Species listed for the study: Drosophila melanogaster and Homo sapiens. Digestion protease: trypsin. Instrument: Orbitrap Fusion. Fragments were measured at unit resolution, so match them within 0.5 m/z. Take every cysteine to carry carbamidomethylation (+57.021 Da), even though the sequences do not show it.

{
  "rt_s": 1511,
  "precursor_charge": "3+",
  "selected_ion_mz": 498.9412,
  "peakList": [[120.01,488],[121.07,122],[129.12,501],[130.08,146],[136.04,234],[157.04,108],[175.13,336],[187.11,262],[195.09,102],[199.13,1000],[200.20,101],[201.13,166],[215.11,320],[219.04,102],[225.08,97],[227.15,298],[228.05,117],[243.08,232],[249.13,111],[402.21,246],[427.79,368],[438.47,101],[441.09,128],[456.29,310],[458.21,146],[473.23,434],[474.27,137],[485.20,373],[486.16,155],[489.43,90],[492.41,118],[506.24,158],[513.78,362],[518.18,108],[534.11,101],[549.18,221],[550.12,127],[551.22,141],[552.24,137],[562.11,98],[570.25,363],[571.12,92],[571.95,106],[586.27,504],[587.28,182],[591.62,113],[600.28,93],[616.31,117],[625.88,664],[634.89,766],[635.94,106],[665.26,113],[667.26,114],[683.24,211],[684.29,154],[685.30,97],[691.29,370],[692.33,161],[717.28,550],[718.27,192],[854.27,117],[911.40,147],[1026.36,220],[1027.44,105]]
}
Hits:
1. LLELDGHMLGQIR (high, 99%)
Error: -0.4 ppm; Share of listed intensity explained: 47%; Bond coverage: 10 of 12; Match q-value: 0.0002; Protein match: Sister chromatid cohesion protein DCC1 (Dmel\CG11788, Q4V3Z5); Location: 56-68; Taxon: Drosophila melanogaster; Precursor neutral mass: 1493.802 Da; Residues whose order the peaks leave open: G10-I12
Fragment matches: y1+ = 175.13; y4+ = 473.23; y5+ = 586.27; y6+ = 717.28; y7+ = 854.27; y7++ = 427.79; y8+ = 911.40; y8++ = 456.29; y9+ = 1026.36; y9++ = 513.78; y10++ = 570.25; y11++ = 634.89; y12++ = 691.29; b2+ = 227.15; y1-H2O+ = 157.04; a2+ = 199.13; y4+ isotope = 474.27; y5+ isotope = 587.28; y6+ isotope = 718.27; y9+ isotope = 1027.44